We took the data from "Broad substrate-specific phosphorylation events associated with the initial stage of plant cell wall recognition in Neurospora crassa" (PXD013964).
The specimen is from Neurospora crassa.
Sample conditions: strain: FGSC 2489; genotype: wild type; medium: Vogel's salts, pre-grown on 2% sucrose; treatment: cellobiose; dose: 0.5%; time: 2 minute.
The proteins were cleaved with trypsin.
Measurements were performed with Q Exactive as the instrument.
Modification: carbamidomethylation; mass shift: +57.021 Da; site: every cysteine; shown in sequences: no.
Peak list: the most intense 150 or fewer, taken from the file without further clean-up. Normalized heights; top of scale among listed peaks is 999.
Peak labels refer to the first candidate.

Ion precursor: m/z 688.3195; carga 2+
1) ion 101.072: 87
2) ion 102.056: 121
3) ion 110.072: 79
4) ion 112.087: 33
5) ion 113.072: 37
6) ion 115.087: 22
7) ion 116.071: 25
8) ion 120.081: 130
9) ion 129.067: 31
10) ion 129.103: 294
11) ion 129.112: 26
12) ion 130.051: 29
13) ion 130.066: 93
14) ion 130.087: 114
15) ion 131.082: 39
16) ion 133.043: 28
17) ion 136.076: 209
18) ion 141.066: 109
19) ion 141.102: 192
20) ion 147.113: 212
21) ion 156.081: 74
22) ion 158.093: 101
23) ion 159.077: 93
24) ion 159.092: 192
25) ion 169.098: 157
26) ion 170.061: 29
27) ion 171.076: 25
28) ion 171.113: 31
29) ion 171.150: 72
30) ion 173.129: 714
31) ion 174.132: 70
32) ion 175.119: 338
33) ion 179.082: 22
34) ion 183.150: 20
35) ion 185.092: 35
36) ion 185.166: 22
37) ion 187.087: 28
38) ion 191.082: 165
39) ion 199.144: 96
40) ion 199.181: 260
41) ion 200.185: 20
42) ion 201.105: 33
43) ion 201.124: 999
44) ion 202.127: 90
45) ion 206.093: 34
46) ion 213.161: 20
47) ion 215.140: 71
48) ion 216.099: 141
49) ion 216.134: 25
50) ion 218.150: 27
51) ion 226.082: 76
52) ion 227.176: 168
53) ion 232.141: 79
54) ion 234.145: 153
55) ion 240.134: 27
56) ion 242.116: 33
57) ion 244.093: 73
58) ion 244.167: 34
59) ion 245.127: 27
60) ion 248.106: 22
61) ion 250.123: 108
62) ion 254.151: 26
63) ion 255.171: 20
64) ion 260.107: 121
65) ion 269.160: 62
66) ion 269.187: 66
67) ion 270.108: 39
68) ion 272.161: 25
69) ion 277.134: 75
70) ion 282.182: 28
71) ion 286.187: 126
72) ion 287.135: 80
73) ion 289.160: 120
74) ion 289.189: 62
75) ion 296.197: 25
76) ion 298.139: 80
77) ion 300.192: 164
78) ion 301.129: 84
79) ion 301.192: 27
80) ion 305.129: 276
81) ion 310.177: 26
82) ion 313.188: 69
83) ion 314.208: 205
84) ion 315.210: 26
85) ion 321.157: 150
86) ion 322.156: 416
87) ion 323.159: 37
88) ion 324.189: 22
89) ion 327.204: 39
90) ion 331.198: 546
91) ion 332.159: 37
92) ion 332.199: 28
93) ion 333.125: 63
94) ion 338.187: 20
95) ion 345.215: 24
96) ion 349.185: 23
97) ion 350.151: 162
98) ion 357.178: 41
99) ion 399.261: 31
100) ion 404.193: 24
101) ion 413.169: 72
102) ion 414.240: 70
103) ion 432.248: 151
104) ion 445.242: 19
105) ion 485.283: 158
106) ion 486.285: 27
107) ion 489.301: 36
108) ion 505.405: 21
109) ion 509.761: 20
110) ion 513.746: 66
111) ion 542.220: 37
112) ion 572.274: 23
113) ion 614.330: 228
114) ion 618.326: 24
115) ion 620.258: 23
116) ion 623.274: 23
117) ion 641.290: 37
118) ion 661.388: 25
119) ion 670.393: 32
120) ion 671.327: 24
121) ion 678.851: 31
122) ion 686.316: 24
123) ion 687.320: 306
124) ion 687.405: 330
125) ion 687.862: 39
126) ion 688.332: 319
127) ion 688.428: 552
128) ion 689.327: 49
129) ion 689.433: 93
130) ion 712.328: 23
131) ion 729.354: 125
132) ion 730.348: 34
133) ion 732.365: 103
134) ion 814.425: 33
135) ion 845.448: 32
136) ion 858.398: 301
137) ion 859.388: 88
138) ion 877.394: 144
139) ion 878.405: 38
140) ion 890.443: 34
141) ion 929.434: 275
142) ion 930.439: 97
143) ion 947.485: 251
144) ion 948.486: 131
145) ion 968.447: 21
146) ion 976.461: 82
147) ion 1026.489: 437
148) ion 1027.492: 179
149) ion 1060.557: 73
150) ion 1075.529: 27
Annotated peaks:
y2+ +PR[+14.0157] 286.187
y4+ +AQ 485.283
y5+ +E 614.330
y6+ +D 729.354
y7+ +E 858.398
y8+ +A 929.434
y9+ +P 1026.489
y9++ 513.746
b2+ +WY 350.151
y2-NH3+ 269.160
y6-NH3+ 712.328
a2+ 322.156
int. PAE 298.139
int. YPA 332.159
int. PAED 413.169
Imm-Q 101.072
Imm-E 102.056
Imm-Y 136.076
Imm-W 159.092
a2+ M+1 323.159
y4+ M+1 486.285
y8+ M+1 930.439
y9+ M+1 1027.492
Likeliest peptide: WYPAEDEAQPR[+14.0157] [35%]